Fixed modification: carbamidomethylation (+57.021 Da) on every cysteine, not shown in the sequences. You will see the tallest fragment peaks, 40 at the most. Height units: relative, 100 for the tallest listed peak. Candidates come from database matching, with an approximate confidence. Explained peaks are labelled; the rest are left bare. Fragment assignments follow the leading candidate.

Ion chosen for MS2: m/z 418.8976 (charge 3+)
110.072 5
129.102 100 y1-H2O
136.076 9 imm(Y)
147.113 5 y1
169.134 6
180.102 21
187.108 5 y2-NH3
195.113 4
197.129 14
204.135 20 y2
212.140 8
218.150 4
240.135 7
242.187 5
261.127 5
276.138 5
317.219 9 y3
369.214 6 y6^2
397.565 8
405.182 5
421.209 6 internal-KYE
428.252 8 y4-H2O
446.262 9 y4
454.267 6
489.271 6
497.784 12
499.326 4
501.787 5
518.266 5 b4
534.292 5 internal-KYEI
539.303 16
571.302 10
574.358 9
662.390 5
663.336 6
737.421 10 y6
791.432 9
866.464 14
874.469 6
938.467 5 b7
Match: (+42.01)-ALQYKYEIGK
How sure: high
Not ruled out: nothing close
Calculated mass: 1253.6656 Da | Precursor mass error: +4.3 ppm | Intensity explained: 49% | Backbone bonds with an ion: 5 of 9 | Residues whose order the peaks leave open: A1-Y4, K5-Y6

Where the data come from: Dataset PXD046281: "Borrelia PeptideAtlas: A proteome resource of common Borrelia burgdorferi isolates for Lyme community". Taxonomy: Borreliella burgdorferi. The sample: run type: fraction series; strain: B31-5A4; extract: total proteome, high pH reversed-phase fractionation; fraction: fraction 6.